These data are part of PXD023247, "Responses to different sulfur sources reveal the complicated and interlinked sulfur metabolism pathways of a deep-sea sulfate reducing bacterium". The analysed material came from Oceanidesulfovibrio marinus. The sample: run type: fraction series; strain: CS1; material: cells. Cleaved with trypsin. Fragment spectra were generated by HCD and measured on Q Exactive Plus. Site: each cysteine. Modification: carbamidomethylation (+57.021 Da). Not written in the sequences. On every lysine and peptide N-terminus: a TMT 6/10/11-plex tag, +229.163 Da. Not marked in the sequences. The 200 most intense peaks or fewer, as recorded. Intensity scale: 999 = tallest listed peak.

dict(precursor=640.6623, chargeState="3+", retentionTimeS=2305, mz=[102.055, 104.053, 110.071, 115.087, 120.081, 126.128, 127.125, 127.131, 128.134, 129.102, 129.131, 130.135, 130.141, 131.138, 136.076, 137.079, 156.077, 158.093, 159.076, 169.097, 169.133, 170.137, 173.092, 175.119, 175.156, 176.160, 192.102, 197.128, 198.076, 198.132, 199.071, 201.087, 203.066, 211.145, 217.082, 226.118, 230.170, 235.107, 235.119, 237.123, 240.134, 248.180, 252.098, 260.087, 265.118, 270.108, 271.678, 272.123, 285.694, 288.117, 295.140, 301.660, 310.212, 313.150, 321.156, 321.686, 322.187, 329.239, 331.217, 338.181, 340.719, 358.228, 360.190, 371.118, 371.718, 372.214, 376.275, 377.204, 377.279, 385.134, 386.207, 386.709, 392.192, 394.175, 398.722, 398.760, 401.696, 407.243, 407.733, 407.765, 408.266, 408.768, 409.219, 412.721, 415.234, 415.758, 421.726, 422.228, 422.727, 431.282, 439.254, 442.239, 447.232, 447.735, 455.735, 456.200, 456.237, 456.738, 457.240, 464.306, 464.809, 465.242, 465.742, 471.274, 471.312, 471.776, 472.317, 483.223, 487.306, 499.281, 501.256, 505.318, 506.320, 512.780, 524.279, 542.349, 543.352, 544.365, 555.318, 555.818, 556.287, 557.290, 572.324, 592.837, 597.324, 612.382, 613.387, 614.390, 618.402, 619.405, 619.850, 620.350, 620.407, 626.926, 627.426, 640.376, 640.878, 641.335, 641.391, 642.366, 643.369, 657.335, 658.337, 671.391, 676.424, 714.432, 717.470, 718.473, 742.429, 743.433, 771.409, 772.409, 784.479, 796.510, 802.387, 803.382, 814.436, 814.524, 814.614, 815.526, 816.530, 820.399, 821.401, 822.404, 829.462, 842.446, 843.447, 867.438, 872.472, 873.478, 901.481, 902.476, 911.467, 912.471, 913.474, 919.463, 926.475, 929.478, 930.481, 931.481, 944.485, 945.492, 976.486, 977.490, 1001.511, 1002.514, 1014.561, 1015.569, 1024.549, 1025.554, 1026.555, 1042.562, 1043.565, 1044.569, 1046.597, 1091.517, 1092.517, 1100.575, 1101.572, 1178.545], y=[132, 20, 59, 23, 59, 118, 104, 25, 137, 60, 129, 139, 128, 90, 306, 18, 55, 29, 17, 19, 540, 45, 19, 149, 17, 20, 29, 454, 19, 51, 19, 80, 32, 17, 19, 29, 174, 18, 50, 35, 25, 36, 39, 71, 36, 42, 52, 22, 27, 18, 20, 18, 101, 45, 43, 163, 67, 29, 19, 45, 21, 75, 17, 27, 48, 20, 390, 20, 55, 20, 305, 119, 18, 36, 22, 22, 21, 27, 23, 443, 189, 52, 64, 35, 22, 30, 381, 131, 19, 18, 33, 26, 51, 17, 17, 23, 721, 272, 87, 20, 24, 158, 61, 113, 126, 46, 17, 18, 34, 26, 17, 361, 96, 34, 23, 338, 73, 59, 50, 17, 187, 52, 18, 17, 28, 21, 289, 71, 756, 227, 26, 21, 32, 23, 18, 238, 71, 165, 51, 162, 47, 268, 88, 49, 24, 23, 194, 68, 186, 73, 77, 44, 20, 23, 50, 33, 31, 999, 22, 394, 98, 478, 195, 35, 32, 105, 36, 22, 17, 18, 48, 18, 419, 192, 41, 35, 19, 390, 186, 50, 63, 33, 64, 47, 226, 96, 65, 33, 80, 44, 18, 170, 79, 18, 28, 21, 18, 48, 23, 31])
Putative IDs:
  QLAAESDGVYTFAYR (secure)
Modifications: only the fixed ones
Calculated mass: 1918.9628 Da
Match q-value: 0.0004
Measured neutral mass: 1918.965 Da
Annotation: 175.12 is y1, 338.18 is y2, 409.22 is y3, 556.29 is y4, 657.34 is y5, 820.40 is y6, 919.46 is y7, 976.49 is y8, 1091.52 is y9, 1178.55 is y10, 358.23 is b1, 471.31 is b2, 542.35 is b3, 613.39 is b4, 742.43 is b5, 829.46 is b6, 944.49 is b7, 1001.51 is b8, 1100.58 is b9, 158.09 is y1-NH3, 321.16 is y2-NH3, 392.19 is y3-NH3, 802.39 is y6-H2O, 401.70 is y6-H2O^2, 926.48 is b7-H2O, 714.43 is a5, 260.09 is int. SDG, 270.11 is int. AES-H2O, 272.12 is int. AAE, 288.12 is int. AES, 483.22 is int. YTFA, 102.06 is imm(E), 120.08 is imm(F), 136.08 is imm(Y), 230.17 is whole tag, 126.13 is tag reporter, 127.13 is tag reporter, 127.13 is tag reporter, 128.13 is tag reporter, 129.13 is tag reporter, 130.14 is tag reporter, 130.14 is tag reporter, 131.14 is tag reporter, 137.08 is imm(Y) iso1, 472.32 is b2 iso1, 543.35 is b3 iso1, 557.29 is y4 iso1, 614.39 is b4 iso1, 658.34 is y5 iso1, 743.43 is b5 iso1, 821.40 is y6 iso1, 822.40 is y6 iso2, 945.49 is b7 iso1, 977.49 is y8 iso1, 1002.51 is b8 iso1, 1092.52 is y9 iso1, 1101.57 is b9 iso1